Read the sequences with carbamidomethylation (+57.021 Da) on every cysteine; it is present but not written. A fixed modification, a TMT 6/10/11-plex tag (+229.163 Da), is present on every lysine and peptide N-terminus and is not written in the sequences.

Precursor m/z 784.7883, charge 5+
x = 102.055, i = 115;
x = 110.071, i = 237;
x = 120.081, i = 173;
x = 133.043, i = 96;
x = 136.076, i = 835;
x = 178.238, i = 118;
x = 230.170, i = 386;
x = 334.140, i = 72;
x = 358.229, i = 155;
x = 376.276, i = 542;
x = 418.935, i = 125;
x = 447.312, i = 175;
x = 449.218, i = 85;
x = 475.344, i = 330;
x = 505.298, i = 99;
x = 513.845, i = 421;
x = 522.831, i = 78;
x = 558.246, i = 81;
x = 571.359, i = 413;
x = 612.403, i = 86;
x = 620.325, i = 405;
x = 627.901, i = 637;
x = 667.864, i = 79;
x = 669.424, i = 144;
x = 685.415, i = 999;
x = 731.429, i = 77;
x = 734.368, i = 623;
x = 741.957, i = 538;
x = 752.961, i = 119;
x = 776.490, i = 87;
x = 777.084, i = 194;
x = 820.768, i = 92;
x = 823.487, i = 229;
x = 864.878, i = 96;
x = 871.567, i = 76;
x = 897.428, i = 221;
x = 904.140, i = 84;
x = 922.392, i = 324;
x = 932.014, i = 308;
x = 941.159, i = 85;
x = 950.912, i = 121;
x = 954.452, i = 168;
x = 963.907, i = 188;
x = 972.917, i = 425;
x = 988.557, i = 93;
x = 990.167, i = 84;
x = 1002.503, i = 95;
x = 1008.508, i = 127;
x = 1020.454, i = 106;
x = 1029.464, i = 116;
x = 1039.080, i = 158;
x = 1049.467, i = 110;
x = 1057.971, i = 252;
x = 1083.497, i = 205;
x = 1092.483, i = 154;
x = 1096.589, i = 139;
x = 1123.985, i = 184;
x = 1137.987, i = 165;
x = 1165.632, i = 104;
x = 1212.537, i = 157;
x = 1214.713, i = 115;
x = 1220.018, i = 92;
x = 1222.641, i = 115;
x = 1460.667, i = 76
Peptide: QFDNYGEEFTMHDTIGCYLDIDKGHVK
Confidence: secure, 99%
Precursor error: -2.9 ppm; Matched intensity: 82%; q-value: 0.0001; Protein match: ATP-dependent RNA helicase (DDX1, A0ABI7X6H9); Position in protein: 178-204; Measured neutral mass: 3918.905 Da; Order taken from the database: F9-T10
Annotated peaks: 376.276 (y1+); 475.344 (y2+); 612.403 (y3+); 669.424 (y4+); 513.845 (y5++); 571.359 (y6++); 627.901 (y7++); 418.935 (y7+++); 685.415 (y8++); 741.957 (y9++); 823.487 (y10++); 932.014 (y12++); 988.557 (y13++); 1039.080 (y14++); 1096.589 (y15++); 777.084 (y16+++); 820.768 (y17+++); 1008.508 (y22+++); 358.229 (b1+); 505.298 (b2+); 620.325 (b3+); 734.368 (b4+); 897.428 (b5+); 954.452 (b6+); 1083.497 (b7+); 1212.537 (b8+); 864.878 (b12++); 922.392 (b13++); 972.917 (b14++); 1029.464 (b15++); 1057.971 (b16++); 1137.987 (b17++); 963.907 (b14-H2O++); 1020.454 (b15-H2O++); 102.055 (Imm-E); 110.071 (Imm-H); 120.081 (Imm-F); 133.043 (Imm-C(cam)); 136.076 (Imm-Y); 230.170 (cleaved tag)

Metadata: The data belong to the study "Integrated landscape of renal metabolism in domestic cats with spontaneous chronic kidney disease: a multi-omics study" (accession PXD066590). Origin (species): Felis catus. Sample details: material: kidney medulla. The protease here was trypsin. The instrument in this experiment was Orbitrap Fusion Lumos.